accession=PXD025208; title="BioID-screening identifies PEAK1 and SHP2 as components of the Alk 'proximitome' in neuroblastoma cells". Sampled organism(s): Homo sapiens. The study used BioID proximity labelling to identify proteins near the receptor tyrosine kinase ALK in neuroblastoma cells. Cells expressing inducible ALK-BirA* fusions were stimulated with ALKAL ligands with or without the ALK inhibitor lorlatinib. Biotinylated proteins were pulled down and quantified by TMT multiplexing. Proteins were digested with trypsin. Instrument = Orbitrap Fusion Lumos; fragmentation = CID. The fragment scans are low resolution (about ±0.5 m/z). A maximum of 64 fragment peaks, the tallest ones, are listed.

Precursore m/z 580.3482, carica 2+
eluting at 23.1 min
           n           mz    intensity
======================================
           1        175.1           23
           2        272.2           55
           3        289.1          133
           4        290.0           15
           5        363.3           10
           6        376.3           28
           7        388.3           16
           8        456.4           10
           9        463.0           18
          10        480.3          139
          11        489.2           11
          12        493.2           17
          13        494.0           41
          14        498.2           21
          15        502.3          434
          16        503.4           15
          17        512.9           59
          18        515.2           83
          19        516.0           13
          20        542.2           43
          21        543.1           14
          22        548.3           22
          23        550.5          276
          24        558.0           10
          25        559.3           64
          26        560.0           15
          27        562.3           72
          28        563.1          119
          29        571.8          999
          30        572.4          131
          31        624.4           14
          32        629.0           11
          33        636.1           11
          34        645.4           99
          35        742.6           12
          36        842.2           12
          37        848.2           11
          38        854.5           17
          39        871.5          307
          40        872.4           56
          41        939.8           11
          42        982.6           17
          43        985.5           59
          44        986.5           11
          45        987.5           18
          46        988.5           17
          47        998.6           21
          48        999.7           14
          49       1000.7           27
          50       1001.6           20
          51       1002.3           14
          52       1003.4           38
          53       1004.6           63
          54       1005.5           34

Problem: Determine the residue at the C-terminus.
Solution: Arginine, i.e. R.

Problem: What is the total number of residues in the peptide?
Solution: 7 residues in total.

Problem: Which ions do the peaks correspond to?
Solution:
* 175.1 = y1
* 272.2 = y2-NH3
* 289.1 = y2
* 376.3 = b1
* 498.2 = y4-NH3
* 515.2 = y4
* 516.0 = y4+i
* 645.4 = b3
* 871.5 = b5
* 872.4 = b5+i
* 985.5 = b6
* 986.5 = b6+i

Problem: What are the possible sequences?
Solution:
1. (tmtpro)-AIRPENR [almost certain, 98%]